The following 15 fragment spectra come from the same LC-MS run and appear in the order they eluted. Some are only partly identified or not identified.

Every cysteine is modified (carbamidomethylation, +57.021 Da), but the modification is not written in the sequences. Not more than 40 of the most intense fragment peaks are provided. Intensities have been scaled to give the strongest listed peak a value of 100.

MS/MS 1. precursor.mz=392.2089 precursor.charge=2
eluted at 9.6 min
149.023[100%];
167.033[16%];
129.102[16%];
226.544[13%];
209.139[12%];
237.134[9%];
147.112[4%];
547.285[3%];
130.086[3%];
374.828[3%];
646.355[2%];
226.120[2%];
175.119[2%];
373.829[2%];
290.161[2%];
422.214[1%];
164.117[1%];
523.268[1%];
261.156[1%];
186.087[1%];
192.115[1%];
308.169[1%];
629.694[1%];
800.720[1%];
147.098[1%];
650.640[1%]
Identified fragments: none
Proposed sequence: none found

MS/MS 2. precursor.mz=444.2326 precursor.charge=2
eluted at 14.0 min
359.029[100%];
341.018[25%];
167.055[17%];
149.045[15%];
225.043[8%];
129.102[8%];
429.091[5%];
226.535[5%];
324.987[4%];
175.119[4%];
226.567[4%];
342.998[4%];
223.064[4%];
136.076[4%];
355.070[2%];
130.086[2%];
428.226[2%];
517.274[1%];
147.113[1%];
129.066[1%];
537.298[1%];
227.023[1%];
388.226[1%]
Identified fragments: {"y1+ +R": 175.12, "y3+ +VN": 388.23, "y4+ +E": 517.27}
Proposed sequence: QLEEVNR (confidence 0.65)

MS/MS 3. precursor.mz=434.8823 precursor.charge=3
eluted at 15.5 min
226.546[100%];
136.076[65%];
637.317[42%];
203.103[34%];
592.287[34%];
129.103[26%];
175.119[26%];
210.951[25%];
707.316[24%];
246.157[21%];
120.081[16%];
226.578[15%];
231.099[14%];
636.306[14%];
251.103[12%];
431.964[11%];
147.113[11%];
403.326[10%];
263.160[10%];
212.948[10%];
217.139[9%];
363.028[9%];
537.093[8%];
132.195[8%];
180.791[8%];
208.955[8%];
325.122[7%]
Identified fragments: none
Proposed sequence: no peptide assigned

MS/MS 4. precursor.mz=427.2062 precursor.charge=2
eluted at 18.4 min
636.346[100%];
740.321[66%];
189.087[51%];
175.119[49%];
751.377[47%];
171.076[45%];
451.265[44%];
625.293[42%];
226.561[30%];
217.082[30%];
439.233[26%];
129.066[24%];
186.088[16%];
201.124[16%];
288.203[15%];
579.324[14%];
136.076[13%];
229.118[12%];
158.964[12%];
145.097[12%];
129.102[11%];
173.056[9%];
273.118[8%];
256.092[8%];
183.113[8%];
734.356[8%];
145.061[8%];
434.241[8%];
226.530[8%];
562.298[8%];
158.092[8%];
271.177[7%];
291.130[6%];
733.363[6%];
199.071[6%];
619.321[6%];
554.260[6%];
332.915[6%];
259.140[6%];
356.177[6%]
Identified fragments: {"y1+ +R": 175.12, "y3+ +YT": 439.23, "y4+ +D": 554.26, "y5+ +A": 625.29, "y6+ +D": 740.32, "b2+ +ID": 229.12, "y1-NH3+": 158.09, "y2-NH3+": 259.14, "a2+": 201.12, "imm. Y": 136.08}
Proposed sequence: IDADYTR (confidence 0.90)
PTMs: none | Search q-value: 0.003

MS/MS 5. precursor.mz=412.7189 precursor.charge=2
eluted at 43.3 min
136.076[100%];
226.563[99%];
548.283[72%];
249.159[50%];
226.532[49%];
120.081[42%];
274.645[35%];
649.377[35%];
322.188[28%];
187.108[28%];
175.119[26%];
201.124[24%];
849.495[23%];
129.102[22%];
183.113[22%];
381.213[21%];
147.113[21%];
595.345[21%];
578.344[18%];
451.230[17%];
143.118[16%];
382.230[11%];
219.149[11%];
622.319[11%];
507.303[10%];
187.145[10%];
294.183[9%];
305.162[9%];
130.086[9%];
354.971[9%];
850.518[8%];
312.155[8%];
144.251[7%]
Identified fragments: none
Proposed sequence: no peptide assigned

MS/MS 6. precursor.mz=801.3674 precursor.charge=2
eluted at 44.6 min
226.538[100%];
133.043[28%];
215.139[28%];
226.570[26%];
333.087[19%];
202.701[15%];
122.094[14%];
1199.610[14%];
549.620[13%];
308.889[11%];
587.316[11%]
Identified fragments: {"y9+": 1199.61}
Proposed sequence: ETGDWYAVKTM[Oxidation]ER (confidence 0.50)

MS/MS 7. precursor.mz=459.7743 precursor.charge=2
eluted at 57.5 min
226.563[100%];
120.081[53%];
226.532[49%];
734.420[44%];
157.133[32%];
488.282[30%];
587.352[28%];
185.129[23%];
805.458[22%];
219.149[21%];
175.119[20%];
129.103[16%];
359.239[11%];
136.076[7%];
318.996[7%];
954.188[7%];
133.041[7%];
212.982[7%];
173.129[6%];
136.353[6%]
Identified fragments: {"y1+ +R": 175.12, "y3+ +AI": 359.24, "y4+ +E": 488.28, "y5+ +V": 587.35, "y6+ +F": 734.42, "y7+ +A": 805.46, "b2+ +LA": 185.13, "a2+": 157.13, "imm. F": 120.08}
Proposed sequence: LAFVEAIR (confidence 0.98)
PTMs: none | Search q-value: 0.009

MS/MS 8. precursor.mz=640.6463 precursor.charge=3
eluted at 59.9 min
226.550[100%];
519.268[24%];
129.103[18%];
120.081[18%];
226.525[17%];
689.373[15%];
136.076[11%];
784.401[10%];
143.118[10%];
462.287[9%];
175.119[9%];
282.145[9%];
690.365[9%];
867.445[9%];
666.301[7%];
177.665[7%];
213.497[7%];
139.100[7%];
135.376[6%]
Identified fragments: none
Proposed sequence: none found

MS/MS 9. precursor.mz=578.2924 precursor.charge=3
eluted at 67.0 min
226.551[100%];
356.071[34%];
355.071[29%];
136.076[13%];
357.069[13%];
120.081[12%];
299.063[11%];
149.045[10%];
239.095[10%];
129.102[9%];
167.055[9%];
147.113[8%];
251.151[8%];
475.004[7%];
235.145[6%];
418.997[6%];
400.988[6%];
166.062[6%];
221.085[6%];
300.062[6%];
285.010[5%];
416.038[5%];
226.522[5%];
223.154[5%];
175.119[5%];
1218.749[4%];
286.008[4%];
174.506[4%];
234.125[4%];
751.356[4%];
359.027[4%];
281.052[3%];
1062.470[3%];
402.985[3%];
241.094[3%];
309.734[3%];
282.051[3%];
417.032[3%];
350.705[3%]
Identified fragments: none
Proposed sequence: unknown

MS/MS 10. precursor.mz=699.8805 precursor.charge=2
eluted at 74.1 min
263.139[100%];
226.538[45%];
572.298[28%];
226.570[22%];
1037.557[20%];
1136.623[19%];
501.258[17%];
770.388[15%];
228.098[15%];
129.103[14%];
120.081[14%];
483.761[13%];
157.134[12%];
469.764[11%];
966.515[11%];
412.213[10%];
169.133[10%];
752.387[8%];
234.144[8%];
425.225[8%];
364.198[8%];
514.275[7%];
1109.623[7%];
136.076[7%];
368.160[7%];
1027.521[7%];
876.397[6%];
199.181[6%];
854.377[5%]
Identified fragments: none
Proposed sequence: unidentified

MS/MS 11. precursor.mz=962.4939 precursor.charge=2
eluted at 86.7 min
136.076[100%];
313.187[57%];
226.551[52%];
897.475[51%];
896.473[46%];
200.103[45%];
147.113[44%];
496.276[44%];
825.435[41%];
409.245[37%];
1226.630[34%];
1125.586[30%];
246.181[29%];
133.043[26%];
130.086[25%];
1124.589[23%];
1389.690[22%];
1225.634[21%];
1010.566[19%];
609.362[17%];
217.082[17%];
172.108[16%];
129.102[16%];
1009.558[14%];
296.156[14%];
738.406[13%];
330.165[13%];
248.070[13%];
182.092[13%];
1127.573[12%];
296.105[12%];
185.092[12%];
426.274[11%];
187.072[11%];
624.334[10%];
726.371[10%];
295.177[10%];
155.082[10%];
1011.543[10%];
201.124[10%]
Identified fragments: none
Proposed sequence: unknown

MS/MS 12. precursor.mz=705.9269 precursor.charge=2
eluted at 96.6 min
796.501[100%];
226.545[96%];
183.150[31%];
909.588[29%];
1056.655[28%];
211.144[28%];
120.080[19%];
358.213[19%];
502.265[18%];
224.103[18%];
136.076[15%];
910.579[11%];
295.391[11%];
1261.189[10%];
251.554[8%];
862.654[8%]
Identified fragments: {"y7+": 796.50, "y8+ +I": 909.59, "y9+ +F": 1056.66, "b5+": 502.27, "b3-H2O+": 224.10, "int(PI-CO)": 183.15, "int(PI)": 211.14, "int(PIF)": 358.21, "imm. F": 120.08}
Proposed sequence: GSPIFIPILAINR (confidence 0.90)
PTMs: none | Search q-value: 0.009

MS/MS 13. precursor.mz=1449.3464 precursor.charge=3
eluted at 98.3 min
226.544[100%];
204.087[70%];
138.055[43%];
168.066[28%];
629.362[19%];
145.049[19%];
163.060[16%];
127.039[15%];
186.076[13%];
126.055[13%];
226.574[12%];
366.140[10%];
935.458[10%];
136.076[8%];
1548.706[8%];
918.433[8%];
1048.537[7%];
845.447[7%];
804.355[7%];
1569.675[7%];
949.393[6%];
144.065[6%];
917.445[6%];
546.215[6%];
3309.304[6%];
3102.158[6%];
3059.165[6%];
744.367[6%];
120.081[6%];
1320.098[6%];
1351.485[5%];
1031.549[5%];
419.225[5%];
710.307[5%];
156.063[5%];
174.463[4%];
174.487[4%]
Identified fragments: none
Proposed sequence: unknown

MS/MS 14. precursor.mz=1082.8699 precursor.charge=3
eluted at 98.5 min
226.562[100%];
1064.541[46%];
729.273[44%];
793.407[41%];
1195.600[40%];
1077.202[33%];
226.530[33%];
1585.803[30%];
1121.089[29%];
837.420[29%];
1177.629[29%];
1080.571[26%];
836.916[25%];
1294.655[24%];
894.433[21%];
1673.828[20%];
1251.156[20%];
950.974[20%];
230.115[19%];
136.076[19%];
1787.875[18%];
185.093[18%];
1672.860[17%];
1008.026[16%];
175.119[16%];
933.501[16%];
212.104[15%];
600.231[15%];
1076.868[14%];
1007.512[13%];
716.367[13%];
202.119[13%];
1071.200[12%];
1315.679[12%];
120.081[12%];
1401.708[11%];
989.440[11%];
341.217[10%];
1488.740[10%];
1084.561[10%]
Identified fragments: none
Proposed sequence: no reliable match

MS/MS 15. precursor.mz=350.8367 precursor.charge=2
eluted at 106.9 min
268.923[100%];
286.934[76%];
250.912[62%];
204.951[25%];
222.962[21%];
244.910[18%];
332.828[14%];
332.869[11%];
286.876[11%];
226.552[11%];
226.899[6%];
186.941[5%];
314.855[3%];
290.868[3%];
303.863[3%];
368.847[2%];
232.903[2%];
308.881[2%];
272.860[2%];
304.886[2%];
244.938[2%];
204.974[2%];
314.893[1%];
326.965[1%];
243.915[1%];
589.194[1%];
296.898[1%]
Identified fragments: none
Proposed sequence: not identified

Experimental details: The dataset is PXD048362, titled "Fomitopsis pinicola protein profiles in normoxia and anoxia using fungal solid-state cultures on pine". The analysed material came from Fomitopsis pinicola. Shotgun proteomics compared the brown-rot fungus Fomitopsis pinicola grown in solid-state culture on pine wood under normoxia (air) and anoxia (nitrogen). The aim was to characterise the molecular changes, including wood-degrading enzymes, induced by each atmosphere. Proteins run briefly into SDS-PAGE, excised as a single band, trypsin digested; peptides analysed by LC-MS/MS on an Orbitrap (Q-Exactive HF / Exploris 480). The sample was digested using trypsin. Spectrometer: Orbitrap Exploris 480.